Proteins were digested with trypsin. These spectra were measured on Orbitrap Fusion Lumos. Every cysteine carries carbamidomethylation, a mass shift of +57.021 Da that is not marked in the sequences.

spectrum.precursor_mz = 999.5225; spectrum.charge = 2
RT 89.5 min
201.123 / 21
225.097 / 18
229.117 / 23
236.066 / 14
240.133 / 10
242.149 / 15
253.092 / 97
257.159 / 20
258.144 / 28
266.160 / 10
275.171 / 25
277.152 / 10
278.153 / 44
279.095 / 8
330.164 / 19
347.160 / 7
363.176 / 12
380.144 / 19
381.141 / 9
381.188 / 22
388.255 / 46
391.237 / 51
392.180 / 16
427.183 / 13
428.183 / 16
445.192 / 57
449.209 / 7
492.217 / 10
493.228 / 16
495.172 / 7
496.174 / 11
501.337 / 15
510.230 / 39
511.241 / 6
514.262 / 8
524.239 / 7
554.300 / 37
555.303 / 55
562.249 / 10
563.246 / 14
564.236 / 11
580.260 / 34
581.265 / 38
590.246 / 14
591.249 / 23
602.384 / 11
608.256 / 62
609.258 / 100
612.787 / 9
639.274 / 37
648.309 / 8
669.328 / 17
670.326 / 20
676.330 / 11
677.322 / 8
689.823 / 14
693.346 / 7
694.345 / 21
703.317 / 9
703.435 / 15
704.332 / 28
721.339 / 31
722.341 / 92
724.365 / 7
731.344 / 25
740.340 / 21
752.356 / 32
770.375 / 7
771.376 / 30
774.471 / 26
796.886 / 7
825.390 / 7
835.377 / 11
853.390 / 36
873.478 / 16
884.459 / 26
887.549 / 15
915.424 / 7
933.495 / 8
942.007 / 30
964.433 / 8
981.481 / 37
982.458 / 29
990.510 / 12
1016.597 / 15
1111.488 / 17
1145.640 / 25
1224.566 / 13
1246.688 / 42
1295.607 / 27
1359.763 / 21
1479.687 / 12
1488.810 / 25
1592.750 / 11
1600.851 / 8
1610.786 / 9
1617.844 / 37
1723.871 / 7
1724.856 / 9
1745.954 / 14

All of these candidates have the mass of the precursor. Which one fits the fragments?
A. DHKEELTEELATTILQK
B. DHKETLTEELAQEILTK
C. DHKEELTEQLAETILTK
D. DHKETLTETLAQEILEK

The answer is A. In terms of matched b and y ions, the counts are 28 for A, 9 for B, 16 for C and 9 for D.

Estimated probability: 99%
Annotation: y2 275.171 | y3 388.255 | y4 501.337 | y5 602.384 | y6 703.435 | y7 774.471 | y8 887.549 | y9 1016.597 | y10 1145.640 | y11 1246.688 | y12 1359.763 | y13 1488.810 | y14 1617.844 | y15 1745.954 | y15++ 873.478 | y16++ 942.007 | b2 253.092 | b3 381.188 | b4 510.230 | b5 639.274 | b6 752.356 | b9 1111.488 | b10 1224.566 | b10++ 612.787 | b11 1295.607 | b11++ 648.309 | b14 1610.786 | b15 1723.871 | y2-H2O 257.159 | y2-NH3 258.144 | y16-NH3++ 933.495 | b3-H2O 363.176 | b4-H2O 492.217 | b8-H2O 964.433 | b12-H2O++ 689.823 | b13-H2O 1479.687 | b14-H2O++ 796.886 | a2 225.097 | a6 724.365 | parent-H2O++ 990.510 | int. LQ 242.149 | int. HK 266.160